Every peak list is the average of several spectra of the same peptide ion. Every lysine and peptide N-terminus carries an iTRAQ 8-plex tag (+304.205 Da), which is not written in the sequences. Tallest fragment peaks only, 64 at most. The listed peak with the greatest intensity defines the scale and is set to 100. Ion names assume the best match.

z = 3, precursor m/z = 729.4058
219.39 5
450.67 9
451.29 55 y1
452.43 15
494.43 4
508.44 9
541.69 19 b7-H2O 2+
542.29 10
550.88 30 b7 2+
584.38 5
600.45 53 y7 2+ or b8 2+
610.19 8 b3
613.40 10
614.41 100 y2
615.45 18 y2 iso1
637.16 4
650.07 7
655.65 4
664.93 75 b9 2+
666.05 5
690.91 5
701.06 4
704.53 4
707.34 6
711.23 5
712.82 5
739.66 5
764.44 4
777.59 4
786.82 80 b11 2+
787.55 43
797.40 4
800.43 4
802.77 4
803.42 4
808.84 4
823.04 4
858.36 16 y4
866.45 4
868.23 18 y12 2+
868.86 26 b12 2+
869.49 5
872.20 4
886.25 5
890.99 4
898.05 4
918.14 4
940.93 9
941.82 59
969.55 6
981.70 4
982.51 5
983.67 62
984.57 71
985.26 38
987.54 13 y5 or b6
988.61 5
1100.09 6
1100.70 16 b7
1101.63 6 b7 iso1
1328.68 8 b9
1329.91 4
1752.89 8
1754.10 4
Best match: FASFETIVEMIYK
Confidence in the match: almost certain, 99%
Mods: only the fixed ones | Elemental formula: C89[13C]14H160N20[15N]2O27S | Monoisotopic mass: 2185.1954 Da | Bonds covered: 6 of 12

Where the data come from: The sample was obtained from Arabidopsis thaliana. MS/MS fragmentation: CID. Expect fragment mass errors of up to 0.5 m/z.